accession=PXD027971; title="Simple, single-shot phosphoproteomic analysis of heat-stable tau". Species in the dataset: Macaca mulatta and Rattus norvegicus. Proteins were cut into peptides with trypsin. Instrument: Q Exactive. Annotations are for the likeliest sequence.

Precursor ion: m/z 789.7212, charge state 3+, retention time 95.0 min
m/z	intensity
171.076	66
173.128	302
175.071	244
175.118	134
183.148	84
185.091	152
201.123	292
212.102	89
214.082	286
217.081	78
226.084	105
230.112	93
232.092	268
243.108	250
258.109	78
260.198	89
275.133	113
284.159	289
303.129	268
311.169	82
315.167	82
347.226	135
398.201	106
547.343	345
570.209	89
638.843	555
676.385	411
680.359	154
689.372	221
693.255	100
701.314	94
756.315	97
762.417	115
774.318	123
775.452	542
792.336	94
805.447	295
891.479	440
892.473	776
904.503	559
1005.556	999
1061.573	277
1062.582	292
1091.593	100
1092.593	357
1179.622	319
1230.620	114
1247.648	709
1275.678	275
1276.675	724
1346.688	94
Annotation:
y3 +TVK: 347.226
y5 +SL: 547.343
y6 +E: 676.385
y7 +V: 775.452
y8 +E: 904.503
y9 +T: 1005.556
y11 +NQ: 1247.648
b2 +SS: 175.071
b3 +G: 232.092
b4 +A: 303.129
b9: 792.336
y11-NH3: 1230.620
b3-H2O: 214.082
b9-H2O: 774.318
a4: 275.133
internal TV-CO: 173.128
internal TV: 201.123
internal QT-H2O: 212.102
internal SE: 217.081
internal QT: 230.112
internal NQ: 243.108
internal SVQ: 315.167
First choice: SSGASSESVQTVNQTEVESLTVK, probability 99%
Modifications: none
Chemical formula: C96H163N27O42
Calculated mass: 2366.1449 Da
Error: -1.3 ppm
Explained intensity: 49%
Backbone bonds with an ion: 11 of 22
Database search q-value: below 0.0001
Observed mass: 2366.142 Da
Order taken from the database: S5-V9, Q10-V12, N13-Q14, S19-L20, T21-K23